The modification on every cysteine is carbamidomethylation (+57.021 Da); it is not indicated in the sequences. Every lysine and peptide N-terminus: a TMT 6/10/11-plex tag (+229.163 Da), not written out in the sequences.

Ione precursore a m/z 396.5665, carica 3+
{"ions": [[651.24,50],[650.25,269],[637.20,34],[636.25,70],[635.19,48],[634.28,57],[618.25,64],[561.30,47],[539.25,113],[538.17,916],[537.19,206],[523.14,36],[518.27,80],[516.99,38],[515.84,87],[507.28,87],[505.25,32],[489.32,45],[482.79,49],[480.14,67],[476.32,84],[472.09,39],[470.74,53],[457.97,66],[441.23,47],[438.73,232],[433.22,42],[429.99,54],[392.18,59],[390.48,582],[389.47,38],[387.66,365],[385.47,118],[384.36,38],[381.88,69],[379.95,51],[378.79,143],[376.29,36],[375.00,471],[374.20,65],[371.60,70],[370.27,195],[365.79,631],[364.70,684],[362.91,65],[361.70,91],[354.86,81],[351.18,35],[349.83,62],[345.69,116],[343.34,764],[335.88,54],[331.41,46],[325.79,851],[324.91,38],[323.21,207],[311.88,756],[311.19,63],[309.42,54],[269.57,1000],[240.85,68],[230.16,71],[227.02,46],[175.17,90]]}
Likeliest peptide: LHGLPEHR
Match probability: 99%
Also possible: none found
Molecular formula: C50[13C]4H87N16[15N]O13
Calculated mass: 1186.6774 Da
Backbone bonds with an ion: 7 of 7
Stretches of unproven order: none
Fragment annotation: 269.57 -> y4++; 538.17 -> y4; 325.79 -> b4++; 343.34 -> b1; 311.88 -> y2; 390.48 -> precursor-H2O+++; 650.25 -> b4; 438.73 -> b6++; 537.19 -> b3; 345.69 -> y6-H2O++; 539.25 -> y4 isotope; 175.17 -> y1; 507.28 -> b7++; 354.86 -> y6++; 480.14 -> b2; 441.23 -> y3

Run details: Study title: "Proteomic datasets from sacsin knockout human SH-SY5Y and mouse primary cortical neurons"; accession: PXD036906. In terms of species, the sample is from Mus musculus. Peptides were produced with trypsin as the protease. Tandem mass spectra were obtained by CID. The fragment scans are low resolution (about ±0.5 m/z).